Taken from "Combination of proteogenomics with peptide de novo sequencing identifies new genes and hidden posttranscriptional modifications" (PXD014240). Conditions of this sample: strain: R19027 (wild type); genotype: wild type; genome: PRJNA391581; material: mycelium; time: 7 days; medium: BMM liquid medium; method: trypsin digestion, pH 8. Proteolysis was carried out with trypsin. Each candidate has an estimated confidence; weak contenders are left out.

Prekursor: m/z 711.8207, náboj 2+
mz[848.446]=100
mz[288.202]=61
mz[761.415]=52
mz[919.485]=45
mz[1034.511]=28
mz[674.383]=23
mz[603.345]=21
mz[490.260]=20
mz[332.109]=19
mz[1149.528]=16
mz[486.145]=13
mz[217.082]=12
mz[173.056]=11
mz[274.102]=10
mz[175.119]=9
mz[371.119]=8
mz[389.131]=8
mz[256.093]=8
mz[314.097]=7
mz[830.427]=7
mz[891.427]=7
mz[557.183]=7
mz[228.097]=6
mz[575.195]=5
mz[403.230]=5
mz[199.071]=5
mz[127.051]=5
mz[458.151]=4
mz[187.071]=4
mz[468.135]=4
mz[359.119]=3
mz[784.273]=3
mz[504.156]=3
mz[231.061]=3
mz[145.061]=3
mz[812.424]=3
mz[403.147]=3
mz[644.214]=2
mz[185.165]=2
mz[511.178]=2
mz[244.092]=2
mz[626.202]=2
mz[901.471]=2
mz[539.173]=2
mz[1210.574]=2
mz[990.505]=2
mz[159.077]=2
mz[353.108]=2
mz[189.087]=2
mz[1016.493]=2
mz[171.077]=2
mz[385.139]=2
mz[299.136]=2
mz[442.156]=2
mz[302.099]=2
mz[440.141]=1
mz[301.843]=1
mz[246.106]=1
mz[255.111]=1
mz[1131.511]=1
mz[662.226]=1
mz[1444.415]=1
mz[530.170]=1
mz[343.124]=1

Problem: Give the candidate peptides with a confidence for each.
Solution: GDTDDASSALSDLR (confident, 99%)

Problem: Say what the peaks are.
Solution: a2 (145.061); internal AS (159.077); b2 (173.056); y1 (175.119); internal DA (187.071); internal DT-CO (189.087); internal DT-H2O (199.071); internal DT (217.082); internal DD (231.061); a3 (246.106); b3-H2O (256.093); b3 (274.102); y2 (288.202); internal DDA (302.099); internal DTD-H2O (314.097); internal DTD (332.109); b4-H2O (371.119); b4 (389.131); internal TDDA (403.147); y3 (403.230); b5-H2O (486.145); y4 (490.260); b5 (504.156); b6-H2O (557.183); b6 (575.195); y5 (603.345); b7-H2O (644.214); b7 (662.226); y6 (674.383); y7 (761.415); y8 (848.446); y9-H2O (901.471); y9 (919.485); y10-H2O (1016.493); y10 (1034.511); y11 (1149.528)

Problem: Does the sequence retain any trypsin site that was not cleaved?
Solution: No missed sites.